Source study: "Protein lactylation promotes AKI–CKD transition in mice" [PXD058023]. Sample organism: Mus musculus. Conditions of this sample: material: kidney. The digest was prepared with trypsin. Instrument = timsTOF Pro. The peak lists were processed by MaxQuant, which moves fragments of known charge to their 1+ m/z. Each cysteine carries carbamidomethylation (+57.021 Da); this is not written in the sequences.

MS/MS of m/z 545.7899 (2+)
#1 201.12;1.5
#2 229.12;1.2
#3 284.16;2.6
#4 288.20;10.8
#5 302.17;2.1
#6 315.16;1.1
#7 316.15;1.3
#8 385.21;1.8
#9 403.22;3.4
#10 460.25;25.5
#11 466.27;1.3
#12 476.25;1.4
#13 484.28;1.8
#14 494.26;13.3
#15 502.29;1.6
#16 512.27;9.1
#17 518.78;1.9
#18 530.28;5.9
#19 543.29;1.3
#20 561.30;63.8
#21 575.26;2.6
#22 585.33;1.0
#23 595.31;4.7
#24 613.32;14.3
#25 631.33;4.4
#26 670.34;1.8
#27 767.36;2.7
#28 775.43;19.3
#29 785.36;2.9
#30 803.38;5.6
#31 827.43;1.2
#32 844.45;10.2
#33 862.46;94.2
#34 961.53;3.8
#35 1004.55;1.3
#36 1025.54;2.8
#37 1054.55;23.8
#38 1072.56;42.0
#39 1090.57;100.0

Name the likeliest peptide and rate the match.
EVSK[hydroxyisobutyryl]TGDLR - 0.90

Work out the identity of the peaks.
y2 = 288.20; y4 = 460.25; y5 = 561.30; y6 = 775.43; y7 = 862.46; y8 = 961.53; b2 = 229.12; b3 = 316.15; b4 = 530.28; b5 = 631.33; b7 = 803.38; y5-18 = 543.29; y7-18 = 844.45; b4-18 = 512.27; b5-18 = 613.32; b6-18 = 670.34; b7-18 = 785.36; a2 = 201.12; a4 = 502.29; prec = 1090.57; internal SK[hydroxyisobutyryl]-18 = 284.16; internal SK[hydroxyisobutyryl] = 302.17

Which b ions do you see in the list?
b2, b3, b4, b5 and b7.

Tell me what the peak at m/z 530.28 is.
At m/z 530.28: b4, corresponding to the first 4 residues (EVSK), charge 1+.

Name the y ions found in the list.
y2, y4, y5, y6, y7 and y8.

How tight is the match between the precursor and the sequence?
By calculation the m/z is 545.7906, which means an error of -1.2 ppm.